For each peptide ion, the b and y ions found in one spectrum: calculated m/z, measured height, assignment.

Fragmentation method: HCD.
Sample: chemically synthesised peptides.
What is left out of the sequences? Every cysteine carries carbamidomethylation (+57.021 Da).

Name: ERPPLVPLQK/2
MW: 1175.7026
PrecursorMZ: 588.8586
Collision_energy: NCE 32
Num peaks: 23
147.113 190 y1
275.171 174 y2
286.151 247 b2
297.174 7 b5²⁺
346.708 28 b6²⁺
383.204 7 b3
388.255 36 y3
395.235 184 b7²⁺
397.760 5 y7²⁺
446.287 67 y8²⁺
451.777 30 b8²⁺
485.308 498 y4
515.806 34 b9²⁺
524.337 124 y9²⁺
584.377 35 y5
593.341 138 b5
692.409 999 b6
697.461 6 y6
789.462 13 b7
794.513 15 y7
891.566 227 y8
902.546 399 b8
1030.604 204 b9

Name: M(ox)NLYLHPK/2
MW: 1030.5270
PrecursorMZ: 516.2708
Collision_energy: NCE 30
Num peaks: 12
147.113 337 y1
244.166 999 y2
262.086 546 b2
375.170 420 b3
381.224 330 y3
494.309 332 y4
538.233 78 b4
651.317 68 b5
657.372 794 y5
770.456 363 y6
788.376 132 b6
884.499 179 y7

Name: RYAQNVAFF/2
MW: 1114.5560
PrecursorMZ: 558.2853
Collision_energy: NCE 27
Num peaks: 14
166.086 196 y1
260.137 5 b4²⁺
313.155 361 y2
317.159 69 b5²⁺
366.693 240 b6²⁺
384.192 14 y3
391.209 10 b3
402.212 97 b7²⁺
475.746 13 b8²⁺
519.267 32 b4
633.310 218 b5
732.379 252 b6
803.416 999 b7
950.484 271 b8

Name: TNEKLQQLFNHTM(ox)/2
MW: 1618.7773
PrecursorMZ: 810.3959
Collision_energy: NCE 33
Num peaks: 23
166.053 507 y1
216.098 999 b2
267.101 527 y2
345.140 789 b3
404.160 570 y3
473.235 273 b4
518.203 428 y4
586.320 902 b5
638.329 246 y10²⁺
665.271 480 y5
677.349 279 b11²⁺
702.851 156 y11²⁺
714.378 398 b6
727.873 168 b12²⁺
842.437 236 b7
906.414 244 y7
955.521 182 b8
1034.472 394 y8
1102.589 116 b9
1147.556 463 y9
1216.632 160 b10
1275.651 119 y10
1353.691 90 b11

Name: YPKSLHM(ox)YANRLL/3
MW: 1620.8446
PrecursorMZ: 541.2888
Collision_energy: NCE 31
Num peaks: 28
132.102 68 y1
245.186 21 y2
261.123 201 b2
363.700 369 b6²⁺
375.219 21 y6²⁺
389.218 42 b3
401.287 33 y3
437.218 339 b7²⁺
448.737 180 y7²⁺
476.250 50 b4
515.330 238 y4
517.266 200 y8²⁺
518.750 70 b8²⁺
554.268 33 b9²⁺
573.808 38 y9²⁺
586.367 411 y5
589.334 47 b5
617.324 407 y10²⁺
681.372 717 y11²⁺
726.393 166 b6
729.898 999 y12²⁺
745.882 12 b12²⁺
749.430 534 y6
873.429 12 b7
896.466 178 y7
1033.525 32 y8
1146.609 13 y9
1233.641 16 y10

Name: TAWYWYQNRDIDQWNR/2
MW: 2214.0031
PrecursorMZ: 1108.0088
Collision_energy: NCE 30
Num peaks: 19
173.092 19 b2
175.119 164 y1
289.162 57 y2
359.171 230 b3
475.241 59 y3
522.235 69 b4
603.300 999 y4
608.794 16 y9²⁺
708.314 41 b5
718.327 25 y5
754.355 20 y11²⁺
831.411 233 y6
847.395 16 y12²⁺
871.377 17 b6
946.438 70 y7
1021.966 47 y14²⁺
1057.485 41 y15²⁺
1384.607 133 b10
1612.718 296 b12

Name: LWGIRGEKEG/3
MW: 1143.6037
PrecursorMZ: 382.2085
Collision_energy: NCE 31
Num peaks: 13
205.082 74 y2
300.171 65 b2
333.177 146 y3
357.192 34 b3
394.717 105 y7²⁺
406.724 25 b7²⁺
423.227 999 y8²⁺
462.219 73 y4
516.267 500 y9²⁺
519.241 50 y5
675.342 105 y6
788.426 105 y7
845.448 606 y8

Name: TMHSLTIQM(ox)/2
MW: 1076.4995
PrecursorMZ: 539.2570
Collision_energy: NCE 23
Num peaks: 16
166.053 999 y1
233.095 11 b2
294.112 500 y2
370.154 59 b3
392.705 29 b7²⁺
407.196 108 y3
456.734 115 b8²⁺
457.186 22 b4
508.244 76 y4
570.270 137 b5
621.328 10 y5
671.318 298 b6
708.360 14 y6
784.402 394 b7
845.419 25 y7
912.461 774 b8

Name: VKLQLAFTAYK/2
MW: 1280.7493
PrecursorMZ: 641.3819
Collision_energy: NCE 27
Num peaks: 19
147.113 305 y1
228.171 404 b2
310.176 158 y2
341.255 162 b3
381.213 131 y3
469.313 54 b4
482.261 135 y4
582.397 63 b5
591.848 441 y10²⁺
629.329 170 y5
653.434 51 b6
700.366 290 y6
800.503 49 b7
813.451 293 y7
901.551 58 b8
941.509 380 y8
972.588 106 b9
1054.593 999 y9
1135.651 58 b10